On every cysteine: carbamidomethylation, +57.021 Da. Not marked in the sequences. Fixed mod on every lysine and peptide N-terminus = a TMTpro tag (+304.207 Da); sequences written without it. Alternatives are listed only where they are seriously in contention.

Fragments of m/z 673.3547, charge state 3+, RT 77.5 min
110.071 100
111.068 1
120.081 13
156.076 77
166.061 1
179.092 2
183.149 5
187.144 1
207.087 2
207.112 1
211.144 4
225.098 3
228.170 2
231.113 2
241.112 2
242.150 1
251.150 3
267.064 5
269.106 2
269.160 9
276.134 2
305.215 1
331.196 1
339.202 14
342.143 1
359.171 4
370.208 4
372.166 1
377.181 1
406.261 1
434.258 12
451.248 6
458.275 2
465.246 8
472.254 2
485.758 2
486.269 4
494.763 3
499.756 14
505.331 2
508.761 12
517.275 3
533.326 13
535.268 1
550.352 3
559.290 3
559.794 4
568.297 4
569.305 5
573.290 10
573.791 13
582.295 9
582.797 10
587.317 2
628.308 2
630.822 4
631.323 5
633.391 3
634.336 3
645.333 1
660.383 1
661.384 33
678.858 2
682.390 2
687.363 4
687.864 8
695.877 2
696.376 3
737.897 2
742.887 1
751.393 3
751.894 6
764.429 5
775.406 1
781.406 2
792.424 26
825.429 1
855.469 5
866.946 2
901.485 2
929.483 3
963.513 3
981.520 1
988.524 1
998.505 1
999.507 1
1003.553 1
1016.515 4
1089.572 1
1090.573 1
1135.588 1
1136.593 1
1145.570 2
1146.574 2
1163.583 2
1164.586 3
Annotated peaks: immonium H 110.071; immonium F 120.081; y1+ 156.076; int. PL-CO 183.149; int. HS-H2O 207.087; int. PL 211.144; int. HS 225.098; int. MH-CO 241.112; int. LQ 242.150; y2-H2O+ 251.150; int. MH 269.106; y2+ 269.160; int. QF 276.134; cleaved tag 305.215; int. PLQ 339.202; int. QFT-H2O 359.171; y3+ 370.208; int. HSF 372.166; int. QFT 377.181; a1+ 406.261; b1+ 434.258; b5++ 465.246; int. FPLQ 486.269; b6-H2O++ 499.756; a2+ 505.331; b6++ 508.761; y4+ 517.275; b2+ 533.326; b7-H2O++ 573.290; b7-H2O++ isotope 573.791; b7++ 582.295; b7++ isotope 582.797; int. PLQFT 587.317; y5-NH3+ 628.308; b8++ 630.822; b8++ isotope 631.323; a3+ 633.391; y5+ 645.333; b3+ 661.384; b9++ 687.363; b10++ 751.393; a4+ 764.429; b4+ 792.424; y7+ 855.469; a5+ 901.485; b5+ 929.483; a6+ 988.524; b6-H2O+ 998.505; b6-H2O+ isotope 999.507; b6+ 1016.515; y9+ 1089.572; y9+ isotope 1090.573; a7+ 1135.588; a7+ isotope 1136.593; b7-H2O+ 1145.570; b7-H2O+ isotope 1146.574; b7+ 1163.583; b7+ isotope 1164.586
Assignment: EVQMHSFPLQFTLH
Conf.: 99%
Competing matches: nothing close
Modifications: only the fixed ones
Chemical formula: C87[13C]7H141N21[15N]2O24S
Monoisotopic mass: 2017.0416 Da
Share of listed intensity explained: 84%
Cleavages seen: 13 of 13
Source protein: Leucine-rich PPR motif-containing protein, mitochondrial (LRPPRC, P42704)
Protein positions: 399-412
Organism: Homo sapiens
Precursor neutral mass: 2017.042 Da
Specificity: one end was not made by the enzyme
Residues whose order the peaks leave open: none

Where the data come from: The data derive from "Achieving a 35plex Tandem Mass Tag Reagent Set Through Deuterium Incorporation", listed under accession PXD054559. Sampled organism(s): Homo sapiens. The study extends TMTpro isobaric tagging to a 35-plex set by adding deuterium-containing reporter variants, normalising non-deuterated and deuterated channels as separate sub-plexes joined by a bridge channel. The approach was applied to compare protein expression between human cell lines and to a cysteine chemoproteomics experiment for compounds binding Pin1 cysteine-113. The protease here was trypsin. Precursors were fragmented using HCD.